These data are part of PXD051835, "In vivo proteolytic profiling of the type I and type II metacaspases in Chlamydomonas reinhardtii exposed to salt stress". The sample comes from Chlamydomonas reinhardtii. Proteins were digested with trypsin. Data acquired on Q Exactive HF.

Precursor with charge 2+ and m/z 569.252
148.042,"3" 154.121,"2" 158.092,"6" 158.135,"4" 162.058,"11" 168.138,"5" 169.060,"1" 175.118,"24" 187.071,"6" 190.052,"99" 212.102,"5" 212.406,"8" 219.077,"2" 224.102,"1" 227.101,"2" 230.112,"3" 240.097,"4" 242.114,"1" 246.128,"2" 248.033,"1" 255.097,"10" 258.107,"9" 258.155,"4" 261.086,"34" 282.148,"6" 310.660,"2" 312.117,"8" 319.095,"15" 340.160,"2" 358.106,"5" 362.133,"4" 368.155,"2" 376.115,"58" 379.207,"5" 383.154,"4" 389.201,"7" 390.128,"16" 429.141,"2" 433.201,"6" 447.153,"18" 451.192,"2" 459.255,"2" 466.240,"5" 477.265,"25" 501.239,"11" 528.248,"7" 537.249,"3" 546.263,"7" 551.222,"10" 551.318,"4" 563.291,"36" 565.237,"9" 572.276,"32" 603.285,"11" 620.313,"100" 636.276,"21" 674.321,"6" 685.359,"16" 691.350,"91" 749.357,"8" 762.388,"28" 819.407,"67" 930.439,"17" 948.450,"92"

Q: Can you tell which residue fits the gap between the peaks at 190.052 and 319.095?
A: The gap amounts to 129.043; the matching residue is glutamate (E) at residue mass 129.043.

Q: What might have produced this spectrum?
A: (ac)-M(ox)EGAAGPSGFR
Confidence: secure

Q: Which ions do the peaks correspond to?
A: 620.313 y6; 190.052 b1; 948.450 y10; 691.350 y7; 819.407 y9; 376.115 b3; 563.291 y5; 762.388 y8; 175.118 y1; 447.153 b4; 930.439 y10-18; 319.095 b2; 603.285 y6-17; 162.058 a1; 255.097 b2-64; 258.107 internal-EGA; 312.117 b3-64; 546.263 y5-17; 282.148 y5^2; 158.092 y1-17; 187.071 internal-EG; 674.321 y7-17; 379.207 y3; 466.240 y4; 358.106 b3-18; 383.154 b4-64; 240.097 internal-EGA-18; 537.249 precursor-64^2; 310.660 y6^2; 429.141 b4-18; 242.114 internal-GPS; 169.060 internal-EG-18; 224.102 internal-GPS-18